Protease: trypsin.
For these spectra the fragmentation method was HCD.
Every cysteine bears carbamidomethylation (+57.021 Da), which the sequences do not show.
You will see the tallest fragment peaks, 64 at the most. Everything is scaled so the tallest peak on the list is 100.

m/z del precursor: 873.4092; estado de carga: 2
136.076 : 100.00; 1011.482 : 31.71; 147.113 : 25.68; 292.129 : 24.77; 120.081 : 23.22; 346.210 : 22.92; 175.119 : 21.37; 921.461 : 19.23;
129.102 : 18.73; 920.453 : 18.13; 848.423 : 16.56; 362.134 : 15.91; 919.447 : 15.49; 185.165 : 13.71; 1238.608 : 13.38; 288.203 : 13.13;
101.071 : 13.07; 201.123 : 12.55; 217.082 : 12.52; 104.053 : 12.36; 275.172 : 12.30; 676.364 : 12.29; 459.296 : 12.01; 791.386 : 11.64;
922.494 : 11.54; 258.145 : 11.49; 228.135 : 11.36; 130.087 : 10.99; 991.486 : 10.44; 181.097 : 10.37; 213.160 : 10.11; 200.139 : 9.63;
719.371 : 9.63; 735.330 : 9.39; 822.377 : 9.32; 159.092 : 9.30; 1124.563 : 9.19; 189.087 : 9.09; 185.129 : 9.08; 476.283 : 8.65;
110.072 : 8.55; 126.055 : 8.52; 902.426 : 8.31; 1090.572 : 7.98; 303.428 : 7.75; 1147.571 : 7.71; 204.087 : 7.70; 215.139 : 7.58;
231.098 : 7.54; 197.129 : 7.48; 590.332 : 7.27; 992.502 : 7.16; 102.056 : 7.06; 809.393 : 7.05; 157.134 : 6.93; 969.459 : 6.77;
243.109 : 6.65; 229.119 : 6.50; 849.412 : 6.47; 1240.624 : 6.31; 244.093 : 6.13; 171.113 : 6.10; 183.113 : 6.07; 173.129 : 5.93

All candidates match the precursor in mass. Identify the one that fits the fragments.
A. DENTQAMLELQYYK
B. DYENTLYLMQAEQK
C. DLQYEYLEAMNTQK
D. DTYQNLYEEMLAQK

D

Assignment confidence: firm, 99%
Peak identities: 147.113 [y1], 275.172 [y2], 346.210 [y3], 459.296 [y4], 590.332 [y5], 719.371 [y6], 848.423 [y7], 1011.482 [y8], 1124.563 [y9], 1238.608 [y10], 217.082 [b2], 735.330 [b6], 129.102 [y1-18], 130.087 [y1-17], 258.145 [y2-17], 362.134 [b3-18], 189.087 [a2], 157.134 [LA-28 internal], 185.129 [LA internal], 200.139 [NL-28 internal], 228.135 [NL internal], 243.109 [QN internal], 292.129 [YQ internal], 101.071 [imm(Q)], 102.056 [imm(E)], 104.053 [imm(M)], 136.076 [imm(Y)]